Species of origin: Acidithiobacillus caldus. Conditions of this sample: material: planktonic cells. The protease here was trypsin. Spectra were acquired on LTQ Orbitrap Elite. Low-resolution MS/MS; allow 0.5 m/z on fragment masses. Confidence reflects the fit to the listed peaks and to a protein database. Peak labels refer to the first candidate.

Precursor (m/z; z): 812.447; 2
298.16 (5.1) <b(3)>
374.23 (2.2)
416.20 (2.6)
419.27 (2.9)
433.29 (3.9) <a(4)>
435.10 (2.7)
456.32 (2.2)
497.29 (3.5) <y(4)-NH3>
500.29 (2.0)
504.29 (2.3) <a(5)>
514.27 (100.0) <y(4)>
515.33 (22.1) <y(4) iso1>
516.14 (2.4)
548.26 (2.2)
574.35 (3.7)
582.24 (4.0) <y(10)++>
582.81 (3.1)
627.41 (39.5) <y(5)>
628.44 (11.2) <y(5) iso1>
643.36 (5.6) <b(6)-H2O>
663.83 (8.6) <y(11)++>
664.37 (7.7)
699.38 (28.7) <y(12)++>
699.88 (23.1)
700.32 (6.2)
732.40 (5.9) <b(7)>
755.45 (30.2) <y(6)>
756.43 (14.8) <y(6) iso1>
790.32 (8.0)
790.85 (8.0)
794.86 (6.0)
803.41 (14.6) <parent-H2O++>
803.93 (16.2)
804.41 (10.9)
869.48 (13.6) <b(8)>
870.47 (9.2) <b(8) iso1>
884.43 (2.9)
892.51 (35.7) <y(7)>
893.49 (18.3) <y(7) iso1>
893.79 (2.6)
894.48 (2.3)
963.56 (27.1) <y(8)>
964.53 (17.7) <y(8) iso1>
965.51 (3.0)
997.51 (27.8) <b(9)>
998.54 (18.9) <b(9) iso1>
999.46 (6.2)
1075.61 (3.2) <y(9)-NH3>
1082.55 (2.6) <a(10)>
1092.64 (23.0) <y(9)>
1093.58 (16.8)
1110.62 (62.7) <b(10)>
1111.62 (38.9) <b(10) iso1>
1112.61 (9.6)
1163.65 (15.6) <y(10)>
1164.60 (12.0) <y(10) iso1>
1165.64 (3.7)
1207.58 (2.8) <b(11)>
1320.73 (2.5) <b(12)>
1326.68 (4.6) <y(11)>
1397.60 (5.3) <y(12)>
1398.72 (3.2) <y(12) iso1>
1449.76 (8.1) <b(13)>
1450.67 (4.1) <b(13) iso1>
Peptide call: LLAYAEAHQIPIER 0.99
Modified residues: none
Calculated monoisotopic mass: 1622.8780 Da
Share of listed intensity explained: 81%
Bond coverage: 12 of 13
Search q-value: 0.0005
From protein: Argininosuccinate synthase (argG, A0A1E7YSB2)
Location: 155-168
Precursor neutral mass: 1622.879 Da
Order taken from the database: none